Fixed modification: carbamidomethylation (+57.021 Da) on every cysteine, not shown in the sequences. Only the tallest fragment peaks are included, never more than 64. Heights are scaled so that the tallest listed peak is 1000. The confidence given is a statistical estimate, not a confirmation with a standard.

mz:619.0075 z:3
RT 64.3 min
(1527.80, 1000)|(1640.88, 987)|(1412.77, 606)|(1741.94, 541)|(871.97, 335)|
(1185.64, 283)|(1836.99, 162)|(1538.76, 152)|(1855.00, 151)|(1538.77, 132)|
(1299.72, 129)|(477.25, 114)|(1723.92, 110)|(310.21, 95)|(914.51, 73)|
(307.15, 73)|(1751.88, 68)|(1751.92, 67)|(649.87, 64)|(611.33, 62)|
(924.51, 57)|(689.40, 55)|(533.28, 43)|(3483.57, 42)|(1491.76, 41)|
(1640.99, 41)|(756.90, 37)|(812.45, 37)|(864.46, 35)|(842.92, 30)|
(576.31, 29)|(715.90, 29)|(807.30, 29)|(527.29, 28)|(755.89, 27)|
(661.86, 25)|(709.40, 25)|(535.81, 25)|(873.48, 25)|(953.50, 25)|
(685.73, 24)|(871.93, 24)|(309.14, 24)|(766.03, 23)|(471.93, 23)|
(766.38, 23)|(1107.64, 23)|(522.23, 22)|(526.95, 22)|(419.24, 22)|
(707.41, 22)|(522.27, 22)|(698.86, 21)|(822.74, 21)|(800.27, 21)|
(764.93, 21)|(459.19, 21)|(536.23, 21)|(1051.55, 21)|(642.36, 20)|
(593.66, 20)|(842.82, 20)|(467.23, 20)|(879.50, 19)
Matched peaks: {"307.15": "y2", "477.25": "y4", "576.31": "y5", "689.40": "y6", "914.51": "y8", "535.81": "y9^2", "1185.64": "y10", "649.87": "y11^2", "1412.77": "y12", "1527.80": "y13", "1640.88": "y14", "1741.94": "y15", "527.29": "y9-NH3^2", "755.89": "y13-NH3^2", "1723.92": "y15-H2O", "310.21": "b3-H2O", "709.40": "b13-H2O^2"}
Best match: LTLDNLDRPQLVGLCK [99%]
Molecular formula: C80H139N23O25S | Precursor error: -1.4 ppm | Explained intensity: 65% | Bonds covered: 12 of 15 | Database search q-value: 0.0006

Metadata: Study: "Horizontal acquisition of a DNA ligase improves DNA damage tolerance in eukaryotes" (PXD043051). Organism: Adineta vaga. The sample: material: whole animal soluble protein extract. The protein sample was treated with trypsin for digestion. MS/MS acquired on timsTOF Pro.